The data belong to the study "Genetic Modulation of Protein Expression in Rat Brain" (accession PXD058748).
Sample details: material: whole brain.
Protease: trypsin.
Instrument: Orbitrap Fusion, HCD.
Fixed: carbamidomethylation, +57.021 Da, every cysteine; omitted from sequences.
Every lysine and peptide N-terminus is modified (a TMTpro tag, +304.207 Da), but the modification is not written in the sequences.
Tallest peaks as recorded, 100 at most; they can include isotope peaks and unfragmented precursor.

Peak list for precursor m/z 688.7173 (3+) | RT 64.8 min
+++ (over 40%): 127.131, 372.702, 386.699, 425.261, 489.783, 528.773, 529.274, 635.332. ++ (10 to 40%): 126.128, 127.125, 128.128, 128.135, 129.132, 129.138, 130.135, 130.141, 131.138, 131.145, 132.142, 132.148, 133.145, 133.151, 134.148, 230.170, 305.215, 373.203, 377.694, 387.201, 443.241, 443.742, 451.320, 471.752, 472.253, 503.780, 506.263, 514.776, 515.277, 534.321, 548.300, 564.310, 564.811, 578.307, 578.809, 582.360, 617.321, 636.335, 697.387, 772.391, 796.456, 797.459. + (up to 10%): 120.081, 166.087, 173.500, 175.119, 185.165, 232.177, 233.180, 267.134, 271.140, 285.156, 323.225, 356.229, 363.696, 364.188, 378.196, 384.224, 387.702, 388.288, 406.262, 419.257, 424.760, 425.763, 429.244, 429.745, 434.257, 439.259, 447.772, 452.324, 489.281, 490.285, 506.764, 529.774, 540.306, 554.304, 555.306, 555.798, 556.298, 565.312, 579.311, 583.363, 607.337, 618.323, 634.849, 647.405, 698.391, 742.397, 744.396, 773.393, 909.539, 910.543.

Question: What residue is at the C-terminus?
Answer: K, lysine.

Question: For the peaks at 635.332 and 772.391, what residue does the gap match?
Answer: The interval measures 137.059 and matches histidine (H), residue mass 137.059.

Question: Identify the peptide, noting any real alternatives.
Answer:
#1 ENSHLGNVLVDMK - 99%

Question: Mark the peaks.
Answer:
ion	m/z
b7^2	528.77
b4^2	386.70
b3	635.33
b7^2 isotope	529.27
tag reporter	127.13
tag reporter	132.14
tag reporter	127.13
tag reporter	133.15
tag reporter	132.15
tag reporter	128.14
tag reporter	129.14
tag reporter	129.13
tag reporter	130.14
tag reporter	128.13
tag reporter	130.14
tag reporter	126.13
tag reporter	131.15
y1	451.32
b6^2	471.75
b4^2 isotope	387.20
tag reporter	133.15
y2	582.36
y3	697.39
b8^2	578.31
tag reporter	131.14
tag reporter	134.15
b5^2	443.24
b8^2 isotope	578.81
y4	796.46
b4	772.39
b4-H2O^2	377.69
b6^2 isotope	472.25
b3 isotope	636.34
b5^2 isotope	443.74
whole tag	305.22
b2	548.30
b3-H2O	617.32
y4 isotope	797.46
y5	909.54
b7^2 2nd isotope	529.77
b1	434.26
y3 isotope	698.39
b8^2 2nd isotope	579.31
a3	607.34
y2 isotope	583.36
b4 isotope	773.39
a4	744.40
int. LGN	285.16
y5 isotope	910.54
a1	406.26
b4-H2O^2 isotope	378.20
int. LGNV	384.22
y1 isotope	452.32
int. GNV	271.14
b9^2	634.85
b4^2 2nd isotope	387.70
b3-H2O isotope	618.32

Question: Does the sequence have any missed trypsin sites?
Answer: No.

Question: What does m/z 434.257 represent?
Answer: The ion at m/z 434.257 is b1, corresponding to the first residue (E), charge 1+.

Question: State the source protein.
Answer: Multivesicular body subunit 12B (Mvb12b, A0ABK0L6V2), residues 105 to 117.

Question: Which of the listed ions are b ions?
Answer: b1, b2, b3, b4, b5, b6, b7, b8 and b9.